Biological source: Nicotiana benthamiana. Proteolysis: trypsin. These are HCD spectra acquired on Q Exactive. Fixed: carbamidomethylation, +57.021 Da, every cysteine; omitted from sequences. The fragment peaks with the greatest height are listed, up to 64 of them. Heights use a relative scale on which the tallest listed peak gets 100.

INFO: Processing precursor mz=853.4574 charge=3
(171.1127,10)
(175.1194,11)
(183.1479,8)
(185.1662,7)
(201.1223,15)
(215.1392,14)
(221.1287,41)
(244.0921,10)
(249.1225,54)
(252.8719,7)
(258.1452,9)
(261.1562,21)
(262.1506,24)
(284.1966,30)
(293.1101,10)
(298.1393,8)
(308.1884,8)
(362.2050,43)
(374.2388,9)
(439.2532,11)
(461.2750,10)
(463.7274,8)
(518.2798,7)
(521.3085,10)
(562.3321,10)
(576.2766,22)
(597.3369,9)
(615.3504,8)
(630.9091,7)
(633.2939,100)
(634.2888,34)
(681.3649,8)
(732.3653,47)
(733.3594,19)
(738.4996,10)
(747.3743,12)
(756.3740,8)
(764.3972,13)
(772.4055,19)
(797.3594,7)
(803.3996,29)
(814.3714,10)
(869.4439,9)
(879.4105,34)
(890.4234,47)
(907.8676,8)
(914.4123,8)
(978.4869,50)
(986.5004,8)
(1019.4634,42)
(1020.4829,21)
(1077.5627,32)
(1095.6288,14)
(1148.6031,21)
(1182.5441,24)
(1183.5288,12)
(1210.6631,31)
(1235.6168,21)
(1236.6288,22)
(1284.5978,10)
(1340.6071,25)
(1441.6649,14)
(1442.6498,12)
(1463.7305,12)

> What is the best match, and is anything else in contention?
#1 GILLGM(ox)GNPLLDISAVVDQDFLNK (99%)

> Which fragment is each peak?
b2 (171.1127), internal SAV (258.1452), y2 (261.1562), b3 (284.1966), y3 (374.2388), internal PLLD (439.2532), y4 (521.3085), y13(2+) (732.3653), y6-NH3 (747.3743), y6 (764.3972), b8 (772.4055), b9 (869.4439), y7 (879.4105), y8 (978.4869), y9 (1077.5627), b11 (1095.6288), y10 (1148.6031), b12 (1210.6631), y11 (1235.6168), y11 13C (1236.6288), y13 (1463.7305)